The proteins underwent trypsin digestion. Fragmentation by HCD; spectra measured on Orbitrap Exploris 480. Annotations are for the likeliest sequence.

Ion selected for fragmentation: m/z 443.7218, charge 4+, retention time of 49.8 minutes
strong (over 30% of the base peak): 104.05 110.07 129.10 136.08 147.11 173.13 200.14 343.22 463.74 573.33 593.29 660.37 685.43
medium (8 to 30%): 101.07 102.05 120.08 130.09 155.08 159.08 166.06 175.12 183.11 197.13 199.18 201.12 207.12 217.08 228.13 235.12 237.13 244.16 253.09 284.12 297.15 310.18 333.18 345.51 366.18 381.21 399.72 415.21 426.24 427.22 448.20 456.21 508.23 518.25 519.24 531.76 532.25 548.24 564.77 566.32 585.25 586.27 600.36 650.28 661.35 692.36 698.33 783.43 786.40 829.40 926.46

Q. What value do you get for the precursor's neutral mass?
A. 1770.858 Da, which is the difference m/z − 1.00728 multiplied by 4.

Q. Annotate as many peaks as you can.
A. [(147.11, "y1"), (310.18, "y2"), (381.21, "y3"), (593.29, "y5"), (297.15, "y5(2+)"), (692.36, "y6"), (415.21, "y7(2+)"), (926.46, "y8"), (463.74, "y8(2+)"), (129.10, "y1-H2O"), (130.09, "y1-NH3"), (456.21, "b4-NH3"), (585.25, "b5-NH3"), (698.33, "b6-NH3"), (531.76, "b9-H2O(2+)"), (532.25, "b9-NH3(2+)"), (101.07, "a1"), (284.12, "PDA internal"), (102.05, "imm E"), (104.05, "imm M"), (110.07, "imm H"), (136.08, "imm Y")]

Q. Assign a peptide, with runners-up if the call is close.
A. QSKEEIMPHVPDAYK
Confidence: firm, 99%

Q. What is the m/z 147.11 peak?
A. The peak at m/z 147.11 is the ion y1, which here means the last residue (K), charge 1+.